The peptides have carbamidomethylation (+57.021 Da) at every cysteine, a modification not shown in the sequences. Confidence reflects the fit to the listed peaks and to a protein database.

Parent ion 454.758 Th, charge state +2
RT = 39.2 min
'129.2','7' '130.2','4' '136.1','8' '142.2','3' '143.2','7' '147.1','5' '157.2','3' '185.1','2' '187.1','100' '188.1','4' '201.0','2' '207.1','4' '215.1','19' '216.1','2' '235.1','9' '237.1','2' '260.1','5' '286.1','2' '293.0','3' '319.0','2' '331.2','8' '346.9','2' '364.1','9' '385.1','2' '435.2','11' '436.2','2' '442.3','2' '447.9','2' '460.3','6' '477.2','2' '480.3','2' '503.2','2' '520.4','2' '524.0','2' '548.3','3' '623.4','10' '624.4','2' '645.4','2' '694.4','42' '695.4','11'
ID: TLAYEALK [almost certain, 99%]
Calculated monoisotopic mass: 907.5015 Da
Intensity explained: 70%
Bonds covered: 6 of 7
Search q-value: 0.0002
Neutral mass: 907.501 Da
Order taken from the database: T1-L2
Matched peaks:
136.1  immonium Y
147.1  y1
187.1  a2
215.1  b2
260.1  y2
286.1  b3
331.2  y3
442.3  y4-H2O
460.3  y4
623.4  y5
624.4  y5+i
694.4  y6
695.4  y6+i

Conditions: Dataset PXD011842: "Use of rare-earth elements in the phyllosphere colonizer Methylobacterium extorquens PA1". The sample was obtained from Methylorubrum extorquens PA1. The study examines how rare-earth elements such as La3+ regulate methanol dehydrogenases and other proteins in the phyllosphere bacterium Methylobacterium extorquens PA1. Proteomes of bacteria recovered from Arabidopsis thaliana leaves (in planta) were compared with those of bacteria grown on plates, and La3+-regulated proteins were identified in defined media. Recorded for this sample: strain: PA1; material: bacterial cells; setting: in planta (Arabidopsis thaliana phyllosphere). The proteins had been digested by trypsin. Data were collected with HCD fragmentation on Orbitrap Fusion. Low-resolution MS/MS; allow 0.5 m/z on fragment masses.